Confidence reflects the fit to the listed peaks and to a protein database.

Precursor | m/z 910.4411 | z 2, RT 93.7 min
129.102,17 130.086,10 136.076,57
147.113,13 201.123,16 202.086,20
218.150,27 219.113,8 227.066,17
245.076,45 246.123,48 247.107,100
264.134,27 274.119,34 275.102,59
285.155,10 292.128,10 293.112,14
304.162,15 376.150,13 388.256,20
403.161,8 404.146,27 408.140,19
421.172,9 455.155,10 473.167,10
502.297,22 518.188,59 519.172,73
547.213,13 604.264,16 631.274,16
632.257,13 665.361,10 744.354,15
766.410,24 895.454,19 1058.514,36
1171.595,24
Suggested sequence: QYEDILYETYNGIAK
Probability: 99%
PTMs: none | Calculated mass: 1818.8676 Da | Precursor mass error: +0.0 ppm | Explained intensity: 75% | Protein match: 1,4-dihydroxy-2-naphthoyl-CoA synthase (menB, A0A0B6AH84) | Location: 10-24 | Protein's organism: Priestia megaterium | Precursor neutral mass: 1818.868 Da
Peak labels: 147.11 y1+, 218.15 y2+, 388.26 y4+, 502.30 y5+, 665.36 y6+, 766.41 y7+, 895.45 y8+, 1058.51 y9+, 1171.60 y10+, 292.13 b2+, 421.17 b3+, 129.10 y1-H2O+, 130.09 y1-NH3+, 201.12 y2-NH3+, 274.12 b2-H2O+, 275.10 b2-NH3+, 403.16 b3-H2O+, 404.15 b3-NH3+, 518.19 b4-H2O+, 519.17 b4-NH3+, 631.27 b5-H2O+, 632.26 b5-NH3+, 744.35 b6-H2O+, 264.13 a2+, 227.07 int. ED-H2O, 245.08 int. ED, 285.16 int. NGI, 293.11 int. YE, 408.14 int. YED, 136.08 immonium Y

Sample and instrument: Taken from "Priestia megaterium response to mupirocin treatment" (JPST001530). This one is from Priestia megaterium NBRC 15308 = ATCC 14581. Experimental condition: strain: NBRC 15308 (ATCC 14581). Protein digestion was performed with trypsin. The mass spectrometer was Q Exactive.